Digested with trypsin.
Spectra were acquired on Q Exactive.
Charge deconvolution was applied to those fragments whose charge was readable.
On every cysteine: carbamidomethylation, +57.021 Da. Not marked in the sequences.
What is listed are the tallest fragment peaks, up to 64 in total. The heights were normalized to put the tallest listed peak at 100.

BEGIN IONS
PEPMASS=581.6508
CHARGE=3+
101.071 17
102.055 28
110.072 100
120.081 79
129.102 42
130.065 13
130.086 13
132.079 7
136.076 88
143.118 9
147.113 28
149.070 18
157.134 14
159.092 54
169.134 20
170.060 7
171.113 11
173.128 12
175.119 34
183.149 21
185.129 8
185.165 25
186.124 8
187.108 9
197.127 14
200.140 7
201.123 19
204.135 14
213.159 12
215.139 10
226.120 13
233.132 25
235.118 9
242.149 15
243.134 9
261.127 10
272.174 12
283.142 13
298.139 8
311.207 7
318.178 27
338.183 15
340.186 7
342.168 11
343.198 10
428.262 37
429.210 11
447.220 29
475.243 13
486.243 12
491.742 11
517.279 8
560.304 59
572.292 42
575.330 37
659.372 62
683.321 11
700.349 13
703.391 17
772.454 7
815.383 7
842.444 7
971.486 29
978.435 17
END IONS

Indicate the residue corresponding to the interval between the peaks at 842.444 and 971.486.
The difference is 129.042, which corresponds to glutamate (E), residue mass 129.043.

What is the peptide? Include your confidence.
M(ox)LNKPIEEIVIENGK, 0.90; else MLNKP(ox)IEEIVIENGK, 0.05

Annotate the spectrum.
y6 (659.372); y5 (560.304); y1-H2O (129.102); b8 (971.486); y4 (447.220); E immonium (102.055); y1 (147.113); y3 (318.178); a2 (233.132); b2-CH4SO (197.127); y2 (204.135); y1-NH3 (130.086); b8²⁺ (486.243); y4-H2O (429.210); b2 (261.127); y2-NH3 (187.108); y2-H2O (186.124); y7 (772.454); int(PIE) (340.186); b7 (842.444)

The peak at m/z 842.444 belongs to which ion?
The peak at m/z 842.444 is assigned to b7, which represents the first 7 residues (MLNKPIE), charge 1+.

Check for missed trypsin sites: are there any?
None present.

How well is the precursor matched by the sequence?
Error +1.2 ppm vs. calculated m/z 581.6501.